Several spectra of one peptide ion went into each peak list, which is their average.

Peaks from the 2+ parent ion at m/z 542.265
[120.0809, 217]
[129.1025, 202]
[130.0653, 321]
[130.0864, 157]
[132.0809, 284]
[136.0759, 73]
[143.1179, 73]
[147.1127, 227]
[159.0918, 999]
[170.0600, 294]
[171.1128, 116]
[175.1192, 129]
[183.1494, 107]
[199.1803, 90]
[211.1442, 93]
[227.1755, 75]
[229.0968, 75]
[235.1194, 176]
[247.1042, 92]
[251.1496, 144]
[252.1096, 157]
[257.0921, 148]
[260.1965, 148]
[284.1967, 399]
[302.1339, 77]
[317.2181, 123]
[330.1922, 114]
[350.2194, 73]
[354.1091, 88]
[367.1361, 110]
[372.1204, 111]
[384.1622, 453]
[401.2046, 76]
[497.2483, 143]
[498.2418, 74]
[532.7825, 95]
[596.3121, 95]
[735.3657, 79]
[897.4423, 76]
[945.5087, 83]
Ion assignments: y2 +NN (247.1042), y3 +H (384.1622), y4 +I (497.2483), y5 +V (596.3121), y8 +SDV (897.4423), y2-H2O (229.0968), y3-NH3 (367.1361), int. SDV (302.1339), int. VIH (350.2194), int. SDVV (401.2046), immonium W (159.0918)
Candidate: WSDVVIHNN
Conf.: 0.99
Chemical formula: C48H70N14O15; Calculated mass: 1082.5145 Da; Explained intensity: 34%; Bond coverage: 5 of 8; Species: Escherichia coli; Order taken from the database: S2-V4

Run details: Origin (species): Escherichia coli. Ion dissociation was performed by HCD.